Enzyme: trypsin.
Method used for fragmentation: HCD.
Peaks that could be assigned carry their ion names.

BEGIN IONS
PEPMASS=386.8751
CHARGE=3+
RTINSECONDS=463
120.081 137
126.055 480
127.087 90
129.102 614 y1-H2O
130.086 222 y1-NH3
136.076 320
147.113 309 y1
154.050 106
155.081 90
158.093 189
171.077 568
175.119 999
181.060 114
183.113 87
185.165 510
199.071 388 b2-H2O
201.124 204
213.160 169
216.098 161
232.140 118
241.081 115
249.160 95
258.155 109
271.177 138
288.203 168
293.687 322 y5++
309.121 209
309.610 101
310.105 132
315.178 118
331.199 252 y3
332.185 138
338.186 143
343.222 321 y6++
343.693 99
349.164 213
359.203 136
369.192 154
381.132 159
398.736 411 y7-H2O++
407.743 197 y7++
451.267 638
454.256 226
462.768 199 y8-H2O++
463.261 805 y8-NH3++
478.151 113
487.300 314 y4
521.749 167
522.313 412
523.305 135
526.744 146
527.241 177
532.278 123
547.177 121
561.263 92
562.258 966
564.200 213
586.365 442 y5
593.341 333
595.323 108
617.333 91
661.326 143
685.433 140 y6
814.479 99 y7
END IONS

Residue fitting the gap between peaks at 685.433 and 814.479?
The gap equals 129.046 and corresponds to glutamate (E), which has a residue mass of 129.043.

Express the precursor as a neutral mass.
The value is 1157.603 Da, the product of (m/z − 1.00728) and 3.

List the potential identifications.
ESQEVVRPSK
Match probability: 99%
Other contenders: nothing close

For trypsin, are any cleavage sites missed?
None were missed.

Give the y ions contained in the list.
y1, y3, y4, y5, y6 and y7.

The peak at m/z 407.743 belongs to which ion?
The peak at m/z 407.743 comes from y7++, that is, the last 7 residues (EVVRPSK), charge 2+.